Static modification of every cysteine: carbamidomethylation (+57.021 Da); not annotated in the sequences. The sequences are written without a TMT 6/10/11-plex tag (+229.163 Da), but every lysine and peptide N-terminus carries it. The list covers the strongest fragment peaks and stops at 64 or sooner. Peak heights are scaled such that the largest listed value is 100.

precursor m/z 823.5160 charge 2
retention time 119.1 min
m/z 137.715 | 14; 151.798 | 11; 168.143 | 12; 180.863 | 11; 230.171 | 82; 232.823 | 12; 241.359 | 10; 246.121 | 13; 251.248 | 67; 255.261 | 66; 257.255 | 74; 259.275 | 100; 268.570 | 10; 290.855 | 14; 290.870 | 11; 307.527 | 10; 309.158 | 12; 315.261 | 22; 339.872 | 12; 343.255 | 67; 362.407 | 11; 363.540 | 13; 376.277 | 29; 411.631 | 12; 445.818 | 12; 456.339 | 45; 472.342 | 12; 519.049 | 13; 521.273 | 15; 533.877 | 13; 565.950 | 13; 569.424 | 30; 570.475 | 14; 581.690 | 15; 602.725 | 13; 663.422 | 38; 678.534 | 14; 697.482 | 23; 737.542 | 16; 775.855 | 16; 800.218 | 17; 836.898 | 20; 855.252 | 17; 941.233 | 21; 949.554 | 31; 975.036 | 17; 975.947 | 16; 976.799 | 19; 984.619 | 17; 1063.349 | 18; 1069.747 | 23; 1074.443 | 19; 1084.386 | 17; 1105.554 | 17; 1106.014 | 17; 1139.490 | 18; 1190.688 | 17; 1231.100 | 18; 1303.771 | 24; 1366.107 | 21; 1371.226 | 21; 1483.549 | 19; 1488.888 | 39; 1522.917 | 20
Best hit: ILLQQSASTVK
Confidence: secure
Modified residues: only the fixed ones; Formula: C68[13C]8H134N16[15N]2O21; Calculated monoisotopic mass: 1645.0180 Da; Mass error: -0.3 ppm; Bond coverage: 6 of 10; Protein's organism: Mytilus galloprovincialis
What each peak is:
376.277 y1 +K
663.422 y4 +STV
949.554 y7 +QSA
1190.688 y9 +LQ
1303.771 y10 +L
343.255 b1 +I
456.339 b2 +L
569.424 b3 +L
697.482 b4 +Q
315.261 a1
230.171 intact tag

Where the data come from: The sample comes from Mytilus galloprovincialis. Recorded for this sample: run type: fraction series; material: gills; mixed conditions: control, solvent control (acetone) and TDCPP 10 µg/L at 7 and 28 days; extract: high pH reversed-phase peptide fraction; fraction: fraction 8. enzyme=trypsin. The mass spectrometer was LTQ Orbitrap Elite.